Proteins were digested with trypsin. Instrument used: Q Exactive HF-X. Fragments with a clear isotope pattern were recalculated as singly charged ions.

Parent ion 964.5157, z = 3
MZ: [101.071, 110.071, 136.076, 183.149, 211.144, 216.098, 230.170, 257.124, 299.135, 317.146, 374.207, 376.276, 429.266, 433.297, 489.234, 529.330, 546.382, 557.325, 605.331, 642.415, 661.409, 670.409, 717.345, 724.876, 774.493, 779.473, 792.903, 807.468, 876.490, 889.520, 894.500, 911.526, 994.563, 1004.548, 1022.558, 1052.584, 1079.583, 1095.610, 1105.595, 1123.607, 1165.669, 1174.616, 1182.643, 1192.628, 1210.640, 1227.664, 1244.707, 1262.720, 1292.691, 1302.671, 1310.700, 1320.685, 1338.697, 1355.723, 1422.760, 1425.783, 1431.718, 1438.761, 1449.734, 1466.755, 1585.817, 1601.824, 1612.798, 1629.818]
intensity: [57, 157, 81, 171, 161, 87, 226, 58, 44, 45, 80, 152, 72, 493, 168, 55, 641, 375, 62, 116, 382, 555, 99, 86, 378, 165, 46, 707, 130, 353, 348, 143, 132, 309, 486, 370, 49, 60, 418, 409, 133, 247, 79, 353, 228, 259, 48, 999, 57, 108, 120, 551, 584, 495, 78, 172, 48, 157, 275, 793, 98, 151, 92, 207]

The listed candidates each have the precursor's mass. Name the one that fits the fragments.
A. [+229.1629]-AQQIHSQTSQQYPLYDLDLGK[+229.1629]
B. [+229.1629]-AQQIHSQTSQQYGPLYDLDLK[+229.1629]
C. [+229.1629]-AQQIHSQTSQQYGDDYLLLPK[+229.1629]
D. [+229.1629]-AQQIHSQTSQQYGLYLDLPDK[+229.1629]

Best fit: A

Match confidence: firm
Explained peaks: 376.276 (y1); 433.297 (y2); 546.382 (y3); 661.409 (y4); 774.493 (y5); 889.520 (y6); 1052.584 (y7); 1165.669 (y8); 1262.720 (y9); 1425.783 (y10); 429.266 (b2); 557.325 (b3); 670.409 (b4); 807.468 (b5); 894.500 (b6); 1022.558 (b7); 1123.607 (b8); 1210.640 (b9); 1338.697 (b10); 1466.755 (b11); 1629.818 (b12); 1244.707 (y9-H2O); 876.490 (b6-H2O); 1004.548 (b7-H2O); 1105.595 (b8-H2O); 1192.628 (b9-H2O); 1320.685 (b10-H2O); 1449.734 (b11-NH3); 724.876 (b11-H2O++); 1612.798 (b12-NH3); 529.330 (a3); 642.415 (a4); 779.473 (a5); 994.563 (a7); 1095.610 (a8); 1182.643 (a9); 1310.700 (a10); 1438.761 (a11); 1601.824 (a12); 183.149 (internal-PL-CO); 211.144 (internal-PL); 216.098 (internal-SQ); 257.124 (internal-QQ); 299.135 (internal-SQT-H2O); 317.146 (internal-SQT); 374.207 (internal-YPL); 489.234 (internal-PLYD); 717.345 (internal-PLYDLD); 101.071 (imm Q); 110.071 (imm H); 136.076 (imm Y); 230.170 (intact tag)